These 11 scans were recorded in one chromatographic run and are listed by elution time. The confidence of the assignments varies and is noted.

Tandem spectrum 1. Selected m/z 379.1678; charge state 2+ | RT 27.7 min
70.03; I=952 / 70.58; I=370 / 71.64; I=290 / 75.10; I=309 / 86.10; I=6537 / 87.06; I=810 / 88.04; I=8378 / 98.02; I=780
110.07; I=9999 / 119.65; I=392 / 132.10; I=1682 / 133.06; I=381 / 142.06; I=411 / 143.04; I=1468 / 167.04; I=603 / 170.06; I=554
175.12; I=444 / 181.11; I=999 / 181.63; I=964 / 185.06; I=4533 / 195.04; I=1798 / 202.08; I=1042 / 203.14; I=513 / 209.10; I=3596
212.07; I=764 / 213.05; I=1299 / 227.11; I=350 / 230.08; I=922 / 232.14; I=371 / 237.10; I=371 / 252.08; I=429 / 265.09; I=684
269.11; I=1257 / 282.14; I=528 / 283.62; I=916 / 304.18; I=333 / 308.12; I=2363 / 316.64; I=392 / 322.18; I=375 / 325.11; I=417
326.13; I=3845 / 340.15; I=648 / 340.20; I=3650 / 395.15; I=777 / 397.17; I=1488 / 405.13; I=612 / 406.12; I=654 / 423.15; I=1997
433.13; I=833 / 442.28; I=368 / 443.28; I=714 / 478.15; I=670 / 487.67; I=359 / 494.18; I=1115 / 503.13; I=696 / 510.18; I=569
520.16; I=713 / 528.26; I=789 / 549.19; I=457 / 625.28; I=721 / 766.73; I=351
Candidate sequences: no peptide assigned

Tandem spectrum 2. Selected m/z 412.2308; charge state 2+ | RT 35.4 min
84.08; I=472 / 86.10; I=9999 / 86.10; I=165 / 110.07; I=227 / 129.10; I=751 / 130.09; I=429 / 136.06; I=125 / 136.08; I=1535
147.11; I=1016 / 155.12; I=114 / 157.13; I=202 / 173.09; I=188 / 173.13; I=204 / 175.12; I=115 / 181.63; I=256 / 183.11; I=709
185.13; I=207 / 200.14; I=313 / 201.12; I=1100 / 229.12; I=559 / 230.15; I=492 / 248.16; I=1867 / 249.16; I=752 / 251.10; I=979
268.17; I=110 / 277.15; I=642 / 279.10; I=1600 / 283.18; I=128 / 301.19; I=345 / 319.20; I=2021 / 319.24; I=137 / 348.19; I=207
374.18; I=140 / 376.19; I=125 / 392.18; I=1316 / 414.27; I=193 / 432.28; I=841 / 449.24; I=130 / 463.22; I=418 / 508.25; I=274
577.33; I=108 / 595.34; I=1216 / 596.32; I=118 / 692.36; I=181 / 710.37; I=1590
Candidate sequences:
1. IDYLATK (95%)
Explained intensity: 91%; Cleavages seen: 6 of 6; Residues whose order the peaks leave open: none
Interpreted peaks:
84.08; I=472 = imm K-NH3 / 86.10; I=9999 = imm L/I / 86.10; I=165 = none / 110.07; I=227 = none / 129.10; I=751 = y1-H2O / 130.09; I=429 = y1-NH3 / 136.06; I=125 = none / 136.08; I=1535 = imm Y
147.11; I=1016 = y1 / 155.12; I=114 = none / 157.13; I=202 = int(LA-CO) / 173.09; I=188 = int(AT) / 173.13; I=204 = none / 175.12; I=115 = none / 181.63; I=256 = none / 183.11; I=709 = none
185.13; I=207 = int(LA) / 200.14; I=313 = none / 201.12; I=1100 = a2 / 229.12; I=559 = b2 / 230.15; I=492 = y2-H2O / 248.16; I=1867 = y2 / 249.16; I=752 = int(YL-CO) / 251.10; I=979 = int(DY-CO)
268.17; I=110 = none / 277.15; I=642 = int(YL) / 279.10; I=1600 = int(DY) / 283.18; I=128 = none / 301.19; I=345 = y3-H2O / 319.20; I=2021 = y3 / 319.24; I=137 = none / 348.19; I=207 = int(YLA)
374.18; I=140 = none / 376.19; I=125 = none / 392.18; I=1316 = b3 / 414.27; I=193 = y4-H2O / 432.28; I=841 = y4 / 449.24; I=130 = int(YLAT) / 463.22; I=418 = int(DYLA) / 508.25; I=274 = none
577.33; I=108 = y5-H2O / 595.34; I=1216 = y5 / 596.32; I=118 = none / 692.36; I=181 = y6-H2O / 710.37; I=1590 = y6

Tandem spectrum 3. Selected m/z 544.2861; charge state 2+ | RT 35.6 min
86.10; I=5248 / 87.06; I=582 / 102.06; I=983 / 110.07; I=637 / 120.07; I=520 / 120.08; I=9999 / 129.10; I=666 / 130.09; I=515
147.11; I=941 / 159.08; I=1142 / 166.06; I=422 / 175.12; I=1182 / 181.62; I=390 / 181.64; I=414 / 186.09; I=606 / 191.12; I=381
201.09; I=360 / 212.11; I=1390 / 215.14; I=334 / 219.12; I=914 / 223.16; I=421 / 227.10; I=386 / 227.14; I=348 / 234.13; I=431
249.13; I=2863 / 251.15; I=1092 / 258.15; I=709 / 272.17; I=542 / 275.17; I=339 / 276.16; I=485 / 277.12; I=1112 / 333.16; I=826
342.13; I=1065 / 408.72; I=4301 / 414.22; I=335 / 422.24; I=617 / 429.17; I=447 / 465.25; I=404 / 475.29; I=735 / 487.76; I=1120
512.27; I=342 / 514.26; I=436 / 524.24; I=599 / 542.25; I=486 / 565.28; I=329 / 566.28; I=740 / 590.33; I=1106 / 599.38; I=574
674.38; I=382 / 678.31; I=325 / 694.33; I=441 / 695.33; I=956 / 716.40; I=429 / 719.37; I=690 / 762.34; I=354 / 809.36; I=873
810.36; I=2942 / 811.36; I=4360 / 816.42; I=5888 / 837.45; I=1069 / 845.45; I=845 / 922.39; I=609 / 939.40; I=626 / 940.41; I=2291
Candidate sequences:
1. TGLPEDSIQK (90%)
Explained intensity: 35%; Cleavages seen: 7 of 9; Residues whose order the peaks leave open: T1-G2, S7-I8
Interpreted peaks:
86.10; I=5248 = imm L/I / 87.06; I=582 = none / 102.06; I=983 = imm E / 110.07; I=637 = none / 120.07; I=520 = none / 120.08; I=9999 = none / 129.10; I=666 = y1-H2O / 130.09; I=515 = y1-NH3
147.11; I=941 = y1 / 159.08; I=1142 = b2 / 166.06; I=422 = none / 175.12; I=1182 = none / 181.62; I=390 = none / 181.64; I=414 = none / 186.09; I=606 = none / 191.12; I=381 = none
201.09; I=360 = none / 212.11; I=1390 = none / 215.14; I=334 = none / 219.12; I=914 = none / 223.16; I=421 = none / 227.10; I=386 = none / 227.14; I=348 = none / 234.13; I=431 = none
249.13; I=2863 = none / 251.15; I=1092 = none / 258.15; I=709 = y2-NH3 / 272.17; I=542 = b3 / 275.17; I=339 = y2 / 276.16; I=485 = none / 277.12; I=1112 = none / 333.16; I=826 = none
342.13; I=1065 = int(PED) / 408.72; I=4301 = y7^2 / 414.22; I=335 = none / 422.24; I=617 = none / 429.17; I=447 = int(PEDS) / 465.25; I=404 = y8^2 / 475.29; I=735 = y4 / 487.76; I=1120 = none
512.27; I=342 = none / 514.26; I=436 = none / 524.24; I=599 = none / 542.25; I=486 = int(PEDSI) / 565.28; I=329 = none / 566.28; I=740 = none / 590.33; I=1106 = y5 / 599.38; I=574 = none
674.38; I=382 = none / 678.31; I=325 = none / 694.33; I=441 = none / 695.33; I=956 = none / 716.40; I=429 = none / 719.37; I=690 = y6 / 762.34; I=354 = none / 809.36; I=873 = none
810.36; I=2942 = none / 811.36; I=4360 = none / 816.42; I=5888 = y7 / 837.45; I=1069 = none / 845.45; I=845 = none / 922.39; I=609 = none / 939.40; I=626 = none / 940.41; I=2291 = none

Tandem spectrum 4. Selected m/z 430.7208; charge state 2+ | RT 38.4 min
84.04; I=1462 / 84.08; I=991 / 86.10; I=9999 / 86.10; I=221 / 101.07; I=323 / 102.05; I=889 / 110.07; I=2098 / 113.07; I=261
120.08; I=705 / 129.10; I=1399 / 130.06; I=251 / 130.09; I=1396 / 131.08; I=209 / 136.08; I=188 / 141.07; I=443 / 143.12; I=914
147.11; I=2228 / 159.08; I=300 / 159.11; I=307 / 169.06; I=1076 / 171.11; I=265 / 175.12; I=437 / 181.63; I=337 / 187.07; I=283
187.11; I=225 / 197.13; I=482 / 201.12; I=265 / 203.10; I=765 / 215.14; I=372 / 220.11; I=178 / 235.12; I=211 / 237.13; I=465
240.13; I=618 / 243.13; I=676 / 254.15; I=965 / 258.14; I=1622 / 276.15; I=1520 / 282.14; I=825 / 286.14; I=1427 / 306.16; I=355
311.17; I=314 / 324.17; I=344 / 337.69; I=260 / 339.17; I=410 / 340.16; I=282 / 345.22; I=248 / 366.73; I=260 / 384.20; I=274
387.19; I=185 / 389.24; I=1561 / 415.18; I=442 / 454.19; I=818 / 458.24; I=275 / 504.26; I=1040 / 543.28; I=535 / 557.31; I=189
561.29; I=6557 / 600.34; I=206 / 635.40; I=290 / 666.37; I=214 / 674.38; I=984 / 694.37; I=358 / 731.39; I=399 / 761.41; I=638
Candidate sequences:
1. EGLGDLEK (99%)
Explained intensity: 74%; Cleavages seen: 7 of 7; Residues whose order the peaks leave open: none
Interpreted peaks:
84.04; I=1462 = imm E-H2O / 84.08; I=991 = imm K-NH3 / 86.10; I=9999 = imm L/I / 86.10; I=221 = none / 101.07; I=323 = none / 102.05; I=889 = a1 / 110.07; I=2098 = none / 113.07; I=261 = none
120.08; I=705 = none / 129.10; I=1399 = y1-H2O / 130.06; I=251 = none / 130.09; I=1396 = y1-NH3 / 131.08; I=209 = none / 136.08; I=188 = none / 141.07; I=443 = none / 143.12; I=914 = int(GL-CO)
147.11; I=2228 = y1 / 159.08; I=300 = a2 / 159.11; I=307 = none / 169.06; I=1076 = b2-H2O / 171.11; I=265 = int(GL) / 175.12; I=437 = none / 181.63; I=337 = none / 187.07; I=283 = b2
187.11; I=225 = none / 197.13; I=482 = none / 201.12; I=265 = none / 203.10; I=765 = none / 215.14; I=372 = int(LE-CO) / 220.11; I=178 = none / 235.12; I=211 = none / 237.13; I=465 = none
240.13; I=618 = none / 243.13; I=676 = int(LE) / 254.15; I=965 = none / 258.14; I=1622 = y2-H2O / 276.15; I=1520 = y2 / 282.14; I=825 = b3-H2O / 286.14; I=1427 = int(LGD) / 306.16; I=355 = none
311.17; I=314 = none / 324.17; I=344 = none / 337.69; I=260 = y6^2 / 339.17; I=410 = b4-H2O / 340.16; I=282 = none / 345.22; I=248 = none / 366.73; I=260 = none / 384.20; I=274 = none
387.19; I=185 = none / 389.24; I=1561 = y3 / 415.18; I=442 = int(GDLE) / 454.19; I=818 = b5-H2O / 458.24; I=275 = none / 504.26; I=1040 = y4 / 543.28; I=535 = y5-H2O / 557.31; I=189 = none
561.29; I=6557 = y5 / 600.34; I=206 = none / 635.40; I=290 = none / 666.37; I=214 = none / 674.38; I=984 = y6 / 694.37; I=358 = none / 731.39; I=399 = y7 / 761.41; I=638 = none

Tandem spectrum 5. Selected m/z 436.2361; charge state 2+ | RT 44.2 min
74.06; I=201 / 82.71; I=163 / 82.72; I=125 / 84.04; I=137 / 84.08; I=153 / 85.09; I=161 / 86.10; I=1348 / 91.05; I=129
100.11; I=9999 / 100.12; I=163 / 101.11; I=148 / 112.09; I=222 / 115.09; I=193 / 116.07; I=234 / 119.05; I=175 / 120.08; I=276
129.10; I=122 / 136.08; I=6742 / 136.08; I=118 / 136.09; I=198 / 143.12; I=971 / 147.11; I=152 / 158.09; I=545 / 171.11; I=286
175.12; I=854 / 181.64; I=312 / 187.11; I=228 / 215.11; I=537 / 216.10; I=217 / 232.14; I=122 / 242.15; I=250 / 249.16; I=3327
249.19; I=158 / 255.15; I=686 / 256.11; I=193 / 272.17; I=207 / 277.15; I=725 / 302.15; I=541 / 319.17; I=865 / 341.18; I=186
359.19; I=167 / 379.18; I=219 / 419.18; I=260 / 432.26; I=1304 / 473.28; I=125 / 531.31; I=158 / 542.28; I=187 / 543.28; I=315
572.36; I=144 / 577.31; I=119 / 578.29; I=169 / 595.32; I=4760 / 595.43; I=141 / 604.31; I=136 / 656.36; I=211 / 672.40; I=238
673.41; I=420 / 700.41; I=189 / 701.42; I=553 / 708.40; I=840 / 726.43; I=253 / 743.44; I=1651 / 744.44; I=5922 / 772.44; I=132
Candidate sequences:
1. YLYLSGR (98%)
Explained intensity: 45%; Cleavages seen: 6 of 6; Residues whose order the peaks leave open: none
Interpreted peaks:
74.06; I=201 = none / 82.71; I=163 = none / 82.72; I=125 = none / 84.04; I=137 = none / 84.08; I=153 = none / 85.09; I=161 = none / 86.10; I=1348 = imm L/I / 91.05; I=129 = none
100.11; I=9999 = none / 100.12; I=163 = none / 101.11; I=148 = none / 112.09; I=222 = imm R-NH3 / 115.09; I=193 = none / 116.07; I=234 = none / 119.05; I=175 = none / 120.08; I=276 = none
129.10; I=122 = none / 136.08; I=6742 = imm Y / 136.08; I=118 = none / 136.09; I=198 = none / 143.12; I=971 = none / 147.11; I=152 = none / 158.09; I=545 = y1-NH3 / 171.11; I=286 = none
175.12; I=854 = y1 / 181.64; I=312 = none / 187.11; I=228 = none / 215.11; I=537 = y2-NH3 / 216.10; I=217 = none / 232.14; I=122 = y2 / 242.15; I=250 = none / 249.16; I=3327 = a2
249.19; I=158 = none / 255.15; I=686 = none / 256.11; I=193 = none / 272.17; I=207 = none / 277.15; I=725 = b2 / 302.15; I=541 = y3-NH3 / 319.17; I=865 = y3 / 341.18; I=186 = none
359.19; I=167 = none / 379.18; I=219 = none / 419.18; I=260 = none / 432.26; I=1304 = y4 / 473.28; I=125 = none / 531.31; I=158 = none / 542.28; I=187 = none / 543.28; I=315 = none
572.36; I=144 = none / 577.31; I=119 = y5-H2O / 578.29; I=169 = y5-NH3 / 595.32; I=4760 = y5 / 595.43; I=141 = none / 604.31; I=136 = none / 656.36; I=211 = none / 672.40; I=238 = none
673.41; I=420 = none / 700.41; I=189 = none / 701.42; I=553 = none / 708.40; I=840 = y6 / 726.43; I=253 = none / 743.44; I=1651 = none / 744.44; I=5922 = none / 772.44; I=132 = none

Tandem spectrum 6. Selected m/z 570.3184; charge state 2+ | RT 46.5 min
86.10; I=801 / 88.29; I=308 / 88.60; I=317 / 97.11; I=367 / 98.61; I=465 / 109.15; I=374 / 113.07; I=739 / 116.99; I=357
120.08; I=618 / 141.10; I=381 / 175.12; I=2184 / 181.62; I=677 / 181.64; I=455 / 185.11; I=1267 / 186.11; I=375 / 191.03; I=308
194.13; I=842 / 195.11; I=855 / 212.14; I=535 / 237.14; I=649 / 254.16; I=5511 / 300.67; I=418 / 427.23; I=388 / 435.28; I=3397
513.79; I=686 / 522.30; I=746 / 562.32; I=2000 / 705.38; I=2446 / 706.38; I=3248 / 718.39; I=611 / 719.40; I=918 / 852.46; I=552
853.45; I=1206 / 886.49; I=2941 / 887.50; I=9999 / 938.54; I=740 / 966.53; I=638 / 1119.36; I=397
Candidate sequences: unknown

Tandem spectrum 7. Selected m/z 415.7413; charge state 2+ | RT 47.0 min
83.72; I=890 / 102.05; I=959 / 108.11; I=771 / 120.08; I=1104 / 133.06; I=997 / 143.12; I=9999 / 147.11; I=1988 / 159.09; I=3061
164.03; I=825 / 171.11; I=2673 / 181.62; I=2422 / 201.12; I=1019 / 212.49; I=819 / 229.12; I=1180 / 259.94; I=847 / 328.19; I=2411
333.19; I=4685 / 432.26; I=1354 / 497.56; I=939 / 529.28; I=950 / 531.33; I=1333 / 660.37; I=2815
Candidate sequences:
1. AVEVVWK (90%)
Explained intensity: 76%; Cleavages seen: 5 of 6; Residues whose order the peaks leave open: A1-V2
Interpreted peaks:
83.72; I=890 = none / 102.05; I=959 = imm E / 108.11; I=771 = none / 120.08; I=1104 = none / 133.06; I=997 = none / 143.12; I=9999 = a2 / 147.11; I=1988 = y1 / 159.09; I=3061 = imm W
164.03; I=825 = none / 171.11; I=2673 = b2 / 181.62; I=2422 = none / 201.12; I=1019 = int(VE-CO) / 212.49; I=819 = none / 229.12; I=1180 = int(VE) / 259.94; I=847 = none / 328.19; I=2411 = int(VEV)
333.19; I=4685 = y2 / 432.26; I=1354 = y3 / 497.56; I=939 = none / 529.28; I=950 = none / 531.33; I=1333 = y4 / 660.37; I=2815 = y5

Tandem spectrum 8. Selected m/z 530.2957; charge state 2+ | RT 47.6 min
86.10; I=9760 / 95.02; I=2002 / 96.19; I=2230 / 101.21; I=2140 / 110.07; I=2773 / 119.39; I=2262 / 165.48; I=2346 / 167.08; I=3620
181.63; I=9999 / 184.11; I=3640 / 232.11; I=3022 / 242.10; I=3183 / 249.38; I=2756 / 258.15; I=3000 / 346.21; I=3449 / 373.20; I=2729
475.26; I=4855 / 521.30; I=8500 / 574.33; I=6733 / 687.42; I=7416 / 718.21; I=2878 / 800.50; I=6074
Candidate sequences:
1. QMLLVEAQK (85%)
Explained intensity: 62%; Cleavages seen: 5 of 8; Residues whose order the peaks leave open: Q1-M2, A7-K9
Interpreted peaks:
86.10; I=9760 = imm L/I / 95.02; I=2002 = none / 96.19; I=2230 = none / 101.21; I=2140 = none / 110.07; I=2773 = none / 119.39; I=2262 = none / 165.48; I=2346 = none / 167.08; I=3620 = none
181.63; I=9999 = none / 184.11; I=3640 = none / 232.11; I=3022 = a2 / 242.10; I=3183 = b2-H2O / 249.38; I=2756 = none / 258.15; I=3000 = y2-NH3 / 346.21; I=3449 = y3 / 373.20; I=2729 = b3
475.26; I=4855 = y4 / 521.30; I=8500 = precursor-H2O^2 / 574.33; I=6733 = y5 / 687.42; I=7416 = y6 / 718.21; I=2878 = none / 800.50; I=6074 = y7

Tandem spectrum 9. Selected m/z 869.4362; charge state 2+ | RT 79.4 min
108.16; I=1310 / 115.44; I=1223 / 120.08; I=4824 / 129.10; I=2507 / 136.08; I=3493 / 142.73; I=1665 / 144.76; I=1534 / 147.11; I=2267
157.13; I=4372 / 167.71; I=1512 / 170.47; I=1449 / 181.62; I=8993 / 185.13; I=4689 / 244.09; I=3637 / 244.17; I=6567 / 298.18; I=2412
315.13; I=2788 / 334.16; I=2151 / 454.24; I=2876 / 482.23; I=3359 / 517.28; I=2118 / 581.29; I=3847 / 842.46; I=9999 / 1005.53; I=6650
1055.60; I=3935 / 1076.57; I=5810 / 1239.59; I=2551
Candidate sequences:
1. ALANEYAYPDISSVPK (90%)
Explained intensity: 57%; Cleavages seen: 6 of 15; Residues whose order the peaks leave open: A1-L2, A3-Y6, P9-V14
Interpreted peaks:
108.16; I=1310 = none / 115.44; I=1223 = none / 120.08; I=4824 = none / 129.10; I=2507 = y1-H2O / 136.08; I=3493 = imm Y / 142.73; I=1665 = none / 144.76; I=1534 = none / 147.11; I=2267 = y1
157.13; I=4372 = a2 / 167.71; I=1512 = none / 170.47; I=1449 = none / 181.62; I=8993 = none / 185.13; I=4689 = b2 / 244.09; I=3637 = int(NE) / 244.17; I=6567 = y2 / 298.18; I=2412 = none
315.13; I=2788 = int(ANE) / 334.16; I=2151 = none / 454.24; I=2876 = none / 482.23; I=3359 = b5-NH3 / 517.28; I=2118 = none / 581.29; I=3847 = none / 842.46; I=9999 = y8 / 1005.53; I=6650 = y9
1055.60; I=3935 = none / 1076.57; I=5810 = y10 / 1239.59; I=2551 = none

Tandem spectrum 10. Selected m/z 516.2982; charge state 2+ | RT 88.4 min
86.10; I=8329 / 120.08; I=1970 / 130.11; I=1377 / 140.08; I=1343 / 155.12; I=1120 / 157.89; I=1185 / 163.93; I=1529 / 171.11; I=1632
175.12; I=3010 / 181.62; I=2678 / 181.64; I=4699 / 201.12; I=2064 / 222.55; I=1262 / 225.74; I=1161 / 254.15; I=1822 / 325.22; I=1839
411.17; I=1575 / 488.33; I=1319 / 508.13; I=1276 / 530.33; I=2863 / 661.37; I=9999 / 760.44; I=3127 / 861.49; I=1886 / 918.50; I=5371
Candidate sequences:
1. LGTVMELLR (99%)
Explained intensity: 62%; Cleavages seen: 6 of 8; Species: Arabidopsis thaliana; Residues whose order the peaks leave open: E6-L8
Interpreted peaks:
86.10; I=8329 = imm L/I / 120.08; I=1970 = none / 130.11; I=1377 = none / 140.08; I=1343 = none / 155.12; I=1120 = none / 157.89; I=1185 = none / 163.93; I=1529 = none / 171.11; I=1632 = b2
175.12; I=3010 = y1 / 181.62; I=2678 = none / 181.64; I=4699 = none / 201.12; I=2064 = int(TV) / 222.55; I=1262 = none / 225.74; I=1161 = none / 254.15; I=1822 = b3-H2O / 325.22; I=1839 = none
411.17; I=1575 = none / 488.33; I=1319 = none / 508.13; I=1276 = none / 530.33; I=2863 = y4 / 661.37; I=9999 = y5 / 760.44; I=3127 = y6 / 861.49; I=1886 = y7 / 918.50; I=5371 = y8

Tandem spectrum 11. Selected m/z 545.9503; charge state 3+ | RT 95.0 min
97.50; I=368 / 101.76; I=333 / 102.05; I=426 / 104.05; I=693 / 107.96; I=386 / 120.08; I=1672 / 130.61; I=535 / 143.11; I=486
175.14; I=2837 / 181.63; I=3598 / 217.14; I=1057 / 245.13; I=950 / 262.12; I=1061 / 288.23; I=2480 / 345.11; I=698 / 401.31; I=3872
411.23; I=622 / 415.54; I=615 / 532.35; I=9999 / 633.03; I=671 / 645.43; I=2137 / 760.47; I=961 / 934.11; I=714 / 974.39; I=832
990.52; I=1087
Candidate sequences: no peptide assigned

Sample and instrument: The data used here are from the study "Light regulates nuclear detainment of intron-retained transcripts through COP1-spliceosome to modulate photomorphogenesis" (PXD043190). Origin (species): Arabidopsis thaliana. enzyme=trypsin. Instrument: Orbitrap Fusion, HCD.